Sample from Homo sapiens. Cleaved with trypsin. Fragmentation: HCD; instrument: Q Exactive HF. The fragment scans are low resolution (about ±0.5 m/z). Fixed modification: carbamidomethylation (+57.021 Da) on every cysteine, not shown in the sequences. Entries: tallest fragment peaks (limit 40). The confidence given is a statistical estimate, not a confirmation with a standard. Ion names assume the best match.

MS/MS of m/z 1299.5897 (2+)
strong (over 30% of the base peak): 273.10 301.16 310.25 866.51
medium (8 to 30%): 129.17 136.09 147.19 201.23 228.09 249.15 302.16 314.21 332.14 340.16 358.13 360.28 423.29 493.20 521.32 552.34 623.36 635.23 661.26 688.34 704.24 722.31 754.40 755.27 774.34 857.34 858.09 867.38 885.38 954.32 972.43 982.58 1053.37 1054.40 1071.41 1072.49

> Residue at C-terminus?
That is lysine (K).

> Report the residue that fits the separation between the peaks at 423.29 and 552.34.
Measured gap 129.05 versus residue mass 129.04: a match to glutamate (E).

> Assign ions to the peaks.
147.19 y1
310.25 y2
423.29 y3
552.34 y4
623.36 y5
754.40 y6
982.58 y8
301.16 b2
358.13 b3
521.32 b4
635.23 b5
722.31 b6
885.38 b7
972.43 b8
1071.41 b9
866.51 b15 2+
129.17 y1-H2O
340.16 b3-H2O
704.24 b6-H2O
954.32 b8-H2O
1053.37 b9-H2O
273.10 a2
493.20 a4
857.34 a7
136.09 imm(Y)
1072.49 b9 iso1

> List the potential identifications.
1. HYGYNSYSVSNSEKDIMAEIYK, 99%

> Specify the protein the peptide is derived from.
Cathepsin B (CTSB, P07858), residues 224 to 245.

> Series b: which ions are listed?
b2, b3, b4, b5, b6, b7, b8, b9 and b15.